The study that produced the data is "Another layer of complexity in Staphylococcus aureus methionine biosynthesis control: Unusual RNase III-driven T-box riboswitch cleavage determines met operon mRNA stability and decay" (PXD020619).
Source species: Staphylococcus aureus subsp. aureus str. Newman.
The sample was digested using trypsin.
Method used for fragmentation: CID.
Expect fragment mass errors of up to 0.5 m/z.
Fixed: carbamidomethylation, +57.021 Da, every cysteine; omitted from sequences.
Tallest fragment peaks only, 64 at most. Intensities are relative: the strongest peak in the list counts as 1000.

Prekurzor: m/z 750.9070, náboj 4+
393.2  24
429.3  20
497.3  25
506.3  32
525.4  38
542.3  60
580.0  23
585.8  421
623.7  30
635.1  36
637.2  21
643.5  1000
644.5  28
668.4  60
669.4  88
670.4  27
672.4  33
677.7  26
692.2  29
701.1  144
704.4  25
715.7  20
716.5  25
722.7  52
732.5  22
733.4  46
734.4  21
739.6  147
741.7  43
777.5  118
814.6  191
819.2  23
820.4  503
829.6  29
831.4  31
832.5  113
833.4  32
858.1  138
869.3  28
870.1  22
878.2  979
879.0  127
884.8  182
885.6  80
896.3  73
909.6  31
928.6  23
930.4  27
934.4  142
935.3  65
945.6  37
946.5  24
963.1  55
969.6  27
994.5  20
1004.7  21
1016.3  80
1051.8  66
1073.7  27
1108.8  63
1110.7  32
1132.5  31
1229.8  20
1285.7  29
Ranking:
  LSNNIEINAYIPGIGHNLQEHSVVLVR selected as M+1, probable
PTMs: none
Calculated mass: 2998.5989 Da
Source protein: Small ribosomal subunit protein uS12 (rpsL, A6QEJ7)
Measured neutral mass: 2999.599 Da (M+1 peak)
Residues whose order the peaks leave open: L1-N4, G13-H21, S22-R27
What each peak is:
393.2  24 ?
429.3  20 b4
497.3  25 ?
506.3  32 ?
525.4  38 ?
542.3  60 b5
580.0  23 ?
585.8  421 y16+++
623.7  30 ?
635.1  36 ?
637.2  21 ?
643.5  1000 ?
644.5  28 ?
668.4  60 ?
669.4  88 ?
670.4  27 ?
672.4  33 y6
677.7  26 ?
692.2  29 ?
701.1  144 ?
704.4  25 ?
715.7  20 ?
716.5  25 ?
722.7  52 ?
732.5  22 ?
733.4  46 ?
734.4  21 ?
739.6  147 y20+++
741.7  43 ?
777.5  118 y21+++
814.6  191 y22-H2O+++ or y22-NH3+++
819.2  23 ?
820.4  503 y22+++
829.6  29 y15++
831.4  31 ?
832.5  113 ?
833.4  32 ?
858.1  138 y23+++
869.3  28 ?
870.1  22 ?
878.2  979 y16++
879.0  127 ?
884.8  182 ?
885.6  80 ?
896.3  73 ?
909.6  31 ?
928.6  23 ?
930.4  27 ?
934.4  142 y17++
935.3  65 ?
945.6  37 ?
946.5  24 ?
963.1  55 ?
969.6  27 b9
994.5  20 ?
1004.7  21 ?
1016.3  80 ?
1051.8  66 y19++
1073.7  27 ?
1108.8  63 y20++
1110.7  32 ?
1132.5  31 b10
1229.8  20 ?
1285.7  29 ?